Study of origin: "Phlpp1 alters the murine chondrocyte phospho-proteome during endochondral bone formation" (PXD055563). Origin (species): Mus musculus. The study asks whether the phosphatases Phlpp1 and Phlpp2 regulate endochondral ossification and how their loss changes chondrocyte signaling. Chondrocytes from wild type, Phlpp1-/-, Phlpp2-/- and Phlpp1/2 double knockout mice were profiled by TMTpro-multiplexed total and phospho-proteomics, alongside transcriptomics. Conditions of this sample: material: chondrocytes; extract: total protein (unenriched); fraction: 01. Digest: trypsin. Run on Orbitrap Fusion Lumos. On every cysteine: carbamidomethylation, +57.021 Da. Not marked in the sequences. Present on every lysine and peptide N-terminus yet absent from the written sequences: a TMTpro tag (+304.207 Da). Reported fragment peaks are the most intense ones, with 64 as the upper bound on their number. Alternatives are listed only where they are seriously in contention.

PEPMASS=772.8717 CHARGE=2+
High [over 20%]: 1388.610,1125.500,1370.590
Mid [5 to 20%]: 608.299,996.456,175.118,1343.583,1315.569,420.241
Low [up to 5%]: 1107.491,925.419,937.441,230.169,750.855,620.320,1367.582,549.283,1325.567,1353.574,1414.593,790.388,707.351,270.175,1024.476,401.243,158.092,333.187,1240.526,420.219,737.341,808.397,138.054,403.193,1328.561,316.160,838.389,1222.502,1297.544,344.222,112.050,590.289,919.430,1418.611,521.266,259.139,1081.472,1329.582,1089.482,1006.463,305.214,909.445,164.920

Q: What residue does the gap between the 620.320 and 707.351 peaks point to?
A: The match is serine (S): gap 87.031, residue mass 87.032.

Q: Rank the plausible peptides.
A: DEASTESTSGTR [secure, 99%]

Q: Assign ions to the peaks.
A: y_1-17 158.092; y_1 175.118; y_2-17 259.139; intact tag 305.214; y_3-17 316.160; y_3 333.187; y_4-17 403.193; y_4 420.219; b_1 420.241; y_5 521.266; b_2 549.283; y_6-18 590.289; y_6 608.299; b_3 620.320; b_4 707.351; y_7 737.341; b_5-18 790.388; b_5 808.397; y_8 838.389; a_6 909.445; b_6-18 919.430; y_9 925.419; b_6 937.441; y_10 996.456; b_7-18 1006.463; b_7 1024.476; y_11 1125.500

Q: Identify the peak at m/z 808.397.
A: Assignment for m/z 808.397: b_5, i.e. the first 5 residues (DEAST), charge 1+.

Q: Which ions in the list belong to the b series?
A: b1, b2, b3, b4, b5, b6 and b7.